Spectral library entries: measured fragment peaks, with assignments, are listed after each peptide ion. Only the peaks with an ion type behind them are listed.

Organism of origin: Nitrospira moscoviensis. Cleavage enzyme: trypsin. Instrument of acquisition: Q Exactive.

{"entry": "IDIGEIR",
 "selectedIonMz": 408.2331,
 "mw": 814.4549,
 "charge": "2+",
 "ms2": [[86.097, 100, "imm(L/I)"], [88.039, 4, "imm(D)"], [158.091, 1, "y1-NH3"], [171.112, 1, "int IG"], [175.118, 7, "y1"], [187.071, 1, "int GE"], [201.122, 61, "a2"], [229.117, 12, "b2"], [271.174, 2, "y2-NH3"], [286.138, 10, "int DIG"], [288.201, 11, "y2"], [300.153, 2, "int IGE"], [474.264, 10, "y4"], [570.316, 1, "y5-NH3"], [587.348, 13, "y5"], [702.373, 8, "y6"]]}
Probability correct: 0.95

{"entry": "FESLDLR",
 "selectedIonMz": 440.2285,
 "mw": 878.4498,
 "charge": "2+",
 "ms2": [[84.045, 13, "imm(E-H2O)"], [86.097, 100, "imm(L/I)"], [88.040, 13, "imm(D)"], [102.055, 8, "imm(E)"], [112.087, 4, "imm(R-NH3)"], [120.080, 85, "imm(F)"], [158.092, 5, "y1-NH3"], [175.118, 17, "y1"], [249.122, 22, "a2"], [277.116, 8, "b2"], [288.201, 40, "y2"], [403.227, 3, "y3"], [603.344, 15, "y5"], [732.381, 5, "y6"]]}
Probability correct: 0.95